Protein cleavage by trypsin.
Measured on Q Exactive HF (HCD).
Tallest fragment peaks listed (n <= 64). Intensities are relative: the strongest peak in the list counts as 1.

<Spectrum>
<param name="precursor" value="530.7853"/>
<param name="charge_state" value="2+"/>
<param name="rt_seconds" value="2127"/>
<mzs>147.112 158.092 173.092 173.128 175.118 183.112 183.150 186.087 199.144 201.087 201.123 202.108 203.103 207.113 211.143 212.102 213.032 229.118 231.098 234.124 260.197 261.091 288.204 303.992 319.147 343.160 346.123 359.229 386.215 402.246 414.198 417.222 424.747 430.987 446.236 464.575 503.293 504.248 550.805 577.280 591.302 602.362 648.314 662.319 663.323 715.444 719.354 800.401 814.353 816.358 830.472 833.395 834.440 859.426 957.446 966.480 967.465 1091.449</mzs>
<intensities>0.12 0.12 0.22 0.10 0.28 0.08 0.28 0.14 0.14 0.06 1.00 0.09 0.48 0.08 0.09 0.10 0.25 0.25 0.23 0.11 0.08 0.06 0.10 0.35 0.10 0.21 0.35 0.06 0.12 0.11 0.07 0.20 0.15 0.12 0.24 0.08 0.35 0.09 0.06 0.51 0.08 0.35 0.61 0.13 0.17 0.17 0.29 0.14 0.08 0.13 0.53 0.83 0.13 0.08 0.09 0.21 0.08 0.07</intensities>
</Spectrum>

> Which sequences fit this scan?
{"TEDLVTVQR": "confident, 99%"}

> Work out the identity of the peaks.
* 830.472 = y7
* 203.103 = a2
* 346.123 = b3
* 602.362 = y5
* 503.293 = y4
* 175.118 = y1
* 231.098 = b2
* 715.444 = y6
* 158.092 = y1-NH3
* 402.246 = y3
Probable co-eluting peptide: DINAAMAAER/2 at m/z 531.26, with b2 229.118, b3 343.160, b4 414.198, y4 446.236, y5 577.280, y6 648.314, y7 719.354, y8 833.395